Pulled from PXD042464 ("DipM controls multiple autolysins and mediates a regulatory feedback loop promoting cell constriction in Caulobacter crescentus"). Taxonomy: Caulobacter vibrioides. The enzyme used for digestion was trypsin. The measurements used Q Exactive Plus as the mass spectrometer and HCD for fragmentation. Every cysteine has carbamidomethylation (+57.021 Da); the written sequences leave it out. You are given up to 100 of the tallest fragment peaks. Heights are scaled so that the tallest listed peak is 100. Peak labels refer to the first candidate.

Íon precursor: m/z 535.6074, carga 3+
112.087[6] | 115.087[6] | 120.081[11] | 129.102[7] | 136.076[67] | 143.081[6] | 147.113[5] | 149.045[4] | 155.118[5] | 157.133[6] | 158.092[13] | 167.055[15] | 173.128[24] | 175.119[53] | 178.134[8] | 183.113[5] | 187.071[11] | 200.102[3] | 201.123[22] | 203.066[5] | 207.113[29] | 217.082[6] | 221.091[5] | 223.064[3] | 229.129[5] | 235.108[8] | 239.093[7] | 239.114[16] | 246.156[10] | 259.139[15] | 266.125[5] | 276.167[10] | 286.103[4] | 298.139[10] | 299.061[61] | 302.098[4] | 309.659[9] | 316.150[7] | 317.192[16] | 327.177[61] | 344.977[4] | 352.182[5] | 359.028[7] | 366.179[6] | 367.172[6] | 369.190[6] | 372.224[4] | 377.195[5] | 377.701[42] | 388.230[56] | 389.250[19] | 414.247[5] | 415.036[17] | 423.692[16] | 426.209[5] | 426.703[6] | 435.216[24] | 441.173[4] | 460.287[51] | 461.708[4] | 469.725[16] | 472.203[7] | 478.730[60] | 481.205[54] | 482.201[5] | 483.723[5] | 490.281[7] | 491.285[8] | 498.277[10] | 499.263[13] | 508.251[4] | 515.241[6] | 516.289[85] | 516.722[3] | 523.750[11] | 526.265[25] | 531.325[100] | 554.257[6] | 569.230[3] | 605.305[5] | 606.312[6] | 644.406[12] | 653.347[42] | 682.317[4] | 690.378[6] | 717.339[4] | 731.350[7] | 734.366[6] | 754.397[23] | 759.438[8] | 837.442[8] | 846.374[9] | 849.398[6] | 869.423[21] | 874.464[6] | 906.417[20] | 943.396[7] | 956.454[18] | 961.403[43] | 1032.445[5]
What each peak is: 531.325 [y5]; 481.205 [b8^2]; 175.119 [y1]; 460.287 [y4]; 961.403 [b8]; 389.250 [y3]; 423.692 [b7^2]; 259.139 [y2-17]; 158.092 [y1-17]; 644.406 [y6]; 276.167 [y2]; 846.374 [b7]; 759.438 [y7]; 472.203 [b8-18^2]; 943.396 [b8-18]; 731.350 [b6]; 112.087 [imm. R-17]; 874.464 [y8]; 366.179 [b6^2]; 414.247 [b3]; 302.098 [int(GED)]; 372.224 [y3-17]
Ranked matches:
1. RKEMGEDDIAAITR (confidence 99%)
Theoretical neutral mass: 1603.7988 Da
Mass error: +1.0 ppm
Intensity explained: 29%
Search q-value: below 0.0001
From protein: site-specific DNA-methyltransferase (adenine-specific) (CCNA_00656, A0A0H3C6A9)
Location: 429-442
Stretches of unproven order: R1-E3, M4-E6